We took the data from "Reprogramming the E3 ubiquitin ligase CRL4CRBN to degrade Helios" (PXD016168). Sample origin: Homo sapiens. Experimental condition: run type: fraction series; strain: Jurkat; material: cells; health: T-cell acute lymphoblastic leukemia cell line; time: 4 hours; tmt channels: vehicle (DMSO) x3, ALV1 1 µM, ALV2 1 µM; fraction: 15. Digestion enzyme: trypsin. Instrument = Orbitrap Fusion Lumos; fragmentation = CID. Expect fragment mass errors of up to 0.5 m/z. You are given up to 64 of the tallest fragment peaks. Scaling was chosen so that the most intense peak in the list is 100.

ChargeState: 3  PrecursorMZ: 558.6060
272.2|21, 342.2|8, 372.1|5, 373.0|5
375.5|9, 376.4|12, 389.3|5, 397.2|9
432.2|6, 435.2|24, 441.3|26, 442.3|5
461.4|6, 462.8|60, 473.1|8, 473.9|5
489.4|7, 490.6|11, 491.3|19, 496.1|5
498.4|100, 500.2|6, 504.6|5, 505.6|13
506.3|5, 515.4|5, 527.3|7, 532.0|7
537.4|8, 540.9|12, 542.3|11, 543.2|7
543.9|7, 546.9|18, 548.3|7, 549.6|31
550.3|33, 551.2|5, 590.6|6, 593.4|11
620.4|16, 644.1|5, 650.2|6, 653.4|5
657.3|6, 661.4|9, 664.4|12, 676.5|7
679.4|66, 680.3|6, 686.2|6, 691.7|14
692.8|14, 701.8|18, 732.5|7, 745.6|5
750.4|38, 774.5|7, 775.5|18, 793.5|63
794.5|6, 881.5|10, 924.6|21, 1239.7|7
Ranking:
* (tmt)-LSYAEMAEDYPR - very high
Modifications: a TMT 6/10/11-plex tag on the N-terminus
Chemical formula: C71[13C]4H113N16[15N]O24S
Monoisotopic mass: 1672.7970 Da
Error: -0.5 ppm
Intensity explained: 66%
Bonds covered: 8 of 11
Protein: H(+)/Cl(-) exchange transporter 6 (CLCN6, P51797)
Protein positions: 772-783
Residues whose order the peaks leave open: L1-Y3, P11-R12
Peak identities:
272.2 y2
397.2 b5(2+)
432.2 y7-H2O(2+)
435.2 y3
441.3 y7(2+)
462.8 b6(2+)
489.4 b7-H2O(2+)
498.4 b7(2+)
505.6 y8(2+)
550.3 y4
551.2 y4 M+1
593.4 b3
620.4 b9(2+)
657.3 y11-H2O(2+)
661.4 y5-H2O
664.4 b4
679.4 y5
680.3 y5 M+1
701.8 b10(2+)
750.4 y6 or b11(2+)
775.5 b5-H2O
793.5 b5
794.5 b5 M+1
881.5 y7
924.6 b6
1239.7 b9